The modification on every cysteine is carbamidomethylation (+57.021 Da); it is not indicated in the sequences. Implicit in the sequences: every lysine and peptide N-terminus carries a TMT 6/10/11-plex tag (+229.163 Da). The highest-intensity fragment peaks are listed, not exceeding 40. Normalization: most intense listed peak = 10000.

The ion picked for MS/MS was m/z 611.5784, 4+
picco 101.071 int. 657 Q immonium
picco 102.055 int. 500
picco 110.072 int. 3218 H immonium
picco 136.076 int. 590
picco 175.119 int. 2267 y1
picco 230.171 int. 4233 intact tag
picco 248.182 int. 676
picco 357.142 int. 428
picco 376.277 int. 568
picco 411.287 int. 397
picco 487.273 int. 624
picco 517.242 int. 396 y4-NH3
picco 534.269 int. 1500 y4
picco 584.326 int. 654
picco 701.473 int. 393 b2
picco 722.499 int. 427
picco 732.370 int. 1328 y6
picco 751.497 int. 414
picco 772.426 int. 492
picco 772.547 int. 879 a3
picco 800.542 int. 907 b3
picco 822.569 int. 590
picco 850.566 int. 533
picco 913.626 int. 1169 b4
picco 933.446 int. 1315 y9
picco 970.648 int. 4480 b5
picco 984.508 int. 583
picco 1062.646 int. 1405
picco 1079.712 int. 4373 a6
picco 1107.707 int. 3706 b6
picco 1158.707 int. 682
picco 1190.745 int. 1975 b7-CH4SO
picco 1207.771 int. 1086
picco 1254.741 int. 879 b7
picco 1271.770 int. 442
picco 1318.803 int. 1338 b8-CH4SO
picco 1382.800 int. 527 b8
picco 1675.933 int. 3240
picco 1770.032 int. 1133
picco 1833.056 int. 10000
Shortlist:
1) KNVLGHM(ox)QQGGSPTPFDR: almost certain
Mass error: +0.1 ppm
Cleavages seen: 11 of 17
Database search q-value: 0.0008
Protein match: ATP-dependent 6-phosphofructokinase, muscle type (PFKM, P08237)
Location: 656-673
Taxon: Homo sapiens
Neutral mass: 2442.284 Da
Residues whose order the peaks leave open: K1-N2, G10-S12, P13-T14, P15-D17

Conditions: Biological source: Homo sapiens. The protease used was trypsin. Data were collected on Q Exactive HF-X. Multiply charged fragments may be listed at their singly charged m/z, since the data were charge-deconvoluted.